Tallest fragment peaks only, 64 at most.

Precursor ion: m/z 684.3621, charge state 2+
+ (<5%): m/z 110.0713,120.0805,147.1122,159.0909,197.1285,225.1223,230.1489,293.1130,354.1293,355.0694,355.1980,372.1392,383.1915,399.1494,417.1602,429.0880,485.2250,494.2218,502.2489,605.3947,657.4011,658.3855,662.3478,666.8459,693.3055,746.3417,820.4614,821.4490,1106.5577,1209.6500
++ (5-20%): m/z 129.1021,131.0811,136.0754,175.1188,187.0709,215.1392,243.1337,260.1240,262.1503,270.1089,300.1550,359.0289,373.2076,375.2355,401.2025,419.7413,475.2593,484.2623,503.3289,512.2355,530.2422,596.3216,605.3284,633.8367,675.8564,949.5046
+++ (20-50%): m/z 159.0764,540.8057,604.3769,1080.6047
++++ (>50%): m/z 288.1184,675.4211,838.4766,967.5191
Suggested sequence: TGELEYATKISR [firm]
PTMs: none | Intensity explained: 89% | Bond coverage: 11 of 11 | Protein match: PITH domain-containing protein 1 (PITHD1, Q9GZP4) | Residues: 134-145 | Species: Homo sapiens | Precursor neutral mass: 1366.710 Da | Order not fixed by the main ion series: none
Explained peaks: 131.0811 (a2+) | 136.0754 (imm(Y)) | 159.0764 (b2+) | 175.1188 (y1+) | 187.0709 (int(GE)) | 215.1392 (int(EL-CO)) | 225.1223 (int(EL-H2O)) | 230.1489 (int(TK)) | 243.1337 (int(EL)) | 260.1240 (a3+) | 262.1503 (y2+) | 270.1089 (b3-H2O+) | 288.1184 (b3+) | 293.1130 (int(EY)) | 300.1550 (int(GEL)) | 373.2076 (a4+) | 375.2355 (y3+) | 383.1915 (b4-H2O+) | 401.2025 (b4+) | 419.7413 (y7++) | 475.2593 (y8-H2O++) | 484.2623 (y8++) | 502.2489 (a5+) | 503.3289 (y4+) | 512.2355 (b5-H2O+) | 530.2422 (b5+) | 540.8057 (y9++) | 596.3216 (y10-H2O++) | 604.3769 (y5+) | 605.3284 (y10++) | 633.8367 (y11++) | 657.4011 (y6-H2O+) | 658.3855 (y6-NH3+) | 675.4211 (y6+) | 693.3055 (b6+) | 746.3417 (b7-H2O+) | 820.4614 (y7-H2O+) | 821.4490 (y7-NH3+) | 838.4766 (y7+) | 949.5046 (y8-H2O+) | 967.5191 (y8+) | 1080.6047 (y9+) | 1209.6500 (y10+)

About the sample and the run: Sample origin: Homo sapiens. Fragmentation: HCD.